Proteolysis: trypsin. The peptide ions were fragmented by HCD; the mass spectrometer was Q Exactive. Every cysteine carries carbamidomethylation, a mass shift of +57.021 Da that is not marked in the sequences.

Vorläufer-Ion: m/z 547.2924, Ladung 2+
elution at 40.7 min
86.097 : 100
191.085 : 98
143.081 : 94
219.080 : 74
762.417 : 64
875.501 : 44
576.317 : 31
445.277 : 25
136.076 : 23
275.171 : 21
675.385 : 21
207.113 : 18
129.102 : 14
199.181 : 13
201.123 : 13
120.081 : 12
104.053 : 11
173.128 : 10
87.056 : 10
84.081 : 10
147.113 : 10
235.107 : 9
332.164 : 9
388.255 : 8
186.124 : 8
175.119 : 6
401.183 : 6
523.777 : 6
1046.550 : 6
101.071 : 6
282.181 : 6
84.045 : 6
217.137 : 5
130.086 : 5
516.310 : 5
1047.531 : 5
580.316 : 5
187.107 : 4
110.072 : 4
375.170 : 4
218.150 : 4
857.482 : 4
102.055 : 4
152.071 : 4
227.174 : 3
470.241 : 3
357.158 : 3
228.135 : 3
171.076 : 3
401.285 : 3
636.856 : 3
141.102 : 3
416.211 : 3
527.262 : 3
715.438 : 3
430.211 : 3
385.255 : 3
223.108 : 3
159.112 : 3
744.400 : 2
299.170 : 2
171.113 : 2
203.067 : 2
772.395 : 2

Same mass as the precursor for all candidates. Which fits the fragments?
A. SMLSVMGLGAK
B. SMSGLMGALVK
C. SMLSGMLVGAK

SMLSVMGLGAK, candidate A. Tally of matched b and y ions: 11 for A, 3 for B and 8 for C.

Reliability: 0.99
Fragment ions: imm. K-NH3 84.08; imm. L/I 86.10; imm. M 104.05; y1-H2O 129.10; y1-NH3 130.09; y1 147.11; int SV-CO 159.11; int GL 171.11; int SV 187.11; a2 191.09; y2-NH3 201.12; y2 218.15; b2 219.08; int GLG 228.14; y3 275.17; int GLGA 299.17; b3 332.16; int SVMG 375.17; y4 388.26; b4-H2O 401.18; y5 445.28; y6 576.32; y7 675.39; y8-H2O 744.40; y8 762.42; y9 875.50